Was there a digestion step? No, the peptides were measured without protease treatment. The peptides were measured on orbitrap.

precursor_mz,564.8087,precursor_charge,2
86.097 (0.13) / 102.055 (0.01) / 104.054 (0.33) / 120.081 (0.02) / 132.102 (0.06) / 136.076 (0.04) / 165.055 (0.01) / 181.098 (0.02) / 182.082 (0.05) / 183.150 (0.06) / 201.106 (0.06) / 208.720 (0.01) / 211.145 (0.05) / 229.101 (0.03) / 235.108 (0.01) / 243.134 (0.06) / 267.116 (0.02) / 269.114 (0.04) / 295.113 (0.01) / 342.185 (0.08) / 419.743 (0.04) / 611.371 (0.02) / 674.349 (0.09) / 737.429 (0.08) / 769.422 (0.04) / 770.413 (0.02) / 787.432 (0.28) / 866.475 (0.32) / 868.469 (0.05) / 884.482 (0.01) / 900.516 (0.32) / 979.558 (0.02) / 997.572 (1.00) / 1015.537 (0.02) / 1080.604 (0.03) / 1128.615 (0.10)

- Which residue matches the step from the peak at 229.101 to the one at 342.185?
  Taking the difference yields 113.084, in agreement with leucine or isoleucine (L/I), residue mass 113.084.

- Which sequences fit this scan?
  MPLLRQEEL (almost certain, 99%)

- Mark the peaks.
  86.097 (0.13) imm(L/I) / 102.055 (0.01) imm(E) / 104.054 (0.33) imm(M) / 120.081 (0.02) none / 132.102 (0.06) y1 / 136.076 (0.04) none / 165.055 (0.01) none / 181.098 (0.02) none / 182.082 (0.05) none / 183.150 (0.06) internal-PL-CO / 201.106 (0.06) a2 / 208.720 (0.01) none / 211.145 (0.05) internal-PL / 229.101 (0.03) b2 / 235.108 (0.01) none / 243.134 (0.06) y2-H2O / 267.116 (0.02) none / 269.114 (0.04) none / 295.113 (0.01) none / 342.185 (0.08) b3 / 419.743 (0.04) none / 611.371 (0.02) b5 / 674.349 (0.09) y5 / 737.429 (0.08) internal-PLLRQE / 769.422 (0.04) y6-H2O / 770.413 (0.02) y6-NH3 / 787.432 (0.28) y6 / 866.475 (0.32) none / 868.469 (0.05) b7 / 884.482 (0.01) none / 900.516 (0.32) y7 / 979.558 (0.02) y8-H2O / 997.572 (1.00) y8 / 1015.537 (0.02) none / 1080.604 (0.03) none / 1128.615 (0.10) parent

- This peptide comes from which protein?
  EH domain-containing protein 2 (EHD2, Q9NZN4), residues 394 to 402.

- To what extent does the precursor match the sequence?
  The theoretical value, m/z 564.8077, yields a relative error of +1.7 ppm.

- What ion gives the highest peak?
  The identity of the m/z 997.572 peak is y8: the last 8 residues (PLLRQEEL), charge 1+.